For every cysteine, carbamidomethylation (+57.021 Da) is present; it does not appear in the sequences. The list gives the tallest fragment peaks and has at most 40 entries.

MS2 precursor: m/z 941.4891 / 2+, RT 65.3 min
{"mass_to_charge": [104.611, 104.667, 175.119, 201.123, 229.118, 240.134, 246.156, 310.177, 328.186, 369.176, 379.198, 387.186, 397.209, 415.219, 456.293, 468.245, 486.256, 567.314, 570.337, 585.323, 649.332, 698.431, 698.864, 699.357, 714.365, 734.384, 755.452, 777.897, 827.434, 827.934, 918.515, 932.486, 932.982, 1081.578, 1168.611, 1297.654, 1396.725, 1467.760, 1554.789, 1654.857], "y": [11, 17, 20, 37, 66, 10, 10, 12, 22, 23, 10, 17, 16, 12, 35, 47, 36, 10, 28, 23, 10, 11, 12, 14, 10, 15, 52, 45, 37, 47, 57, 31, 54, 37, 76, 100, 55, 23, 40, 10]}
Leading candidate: EVVSAVESYYGKNPIAR (99%)
Mods: none
Elemental formula: C84H132N22O27
Explained intensity: 92%
Residues whose order the peaks leave open: E1-V2, P14-I15
Peak assignments: 175.12 y(1), 246.16 y(2), 456.29 y(4), 570.34 y(5), 698.43 y(6), 755.45 y(7), 918.52 y(8), 1081.58 y(9), 1168.61 y(10), 1297.65 y(11), 649.33 y(11)²⁺, 1396.73 y(12), 698.86 y(12)²⁺, 1467.76 y(13), 734.38 y(13)²⁺, 1554.79 y(14), 777.90 y(14)²⁺, 827.43 y(15)²⁺, 229.12 b(2), 328.19 b(3), 415.22 b(4), 486.26 b(5), 585.32 b(6), 714.37 b(7), 310.18 b(3)-H2O, 397.21 b(4)-H2O, 468.25 b(5)-H2O, 567.31 b(6)-H2O, 201.12 a(2), 932.49 p-H2O²⁺, 932.98 p-NH3²⁺, 387.19 int(SAVE), 827.93 y(15)²⁺ 13C

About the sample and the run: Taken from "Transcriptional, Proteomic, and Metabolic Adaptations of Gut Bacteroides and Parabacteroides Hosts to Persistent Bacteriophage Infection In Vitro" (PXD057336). Digest: trypsin. Which instrument and fragmentation? Orbitrap Exploris 480 and HCD.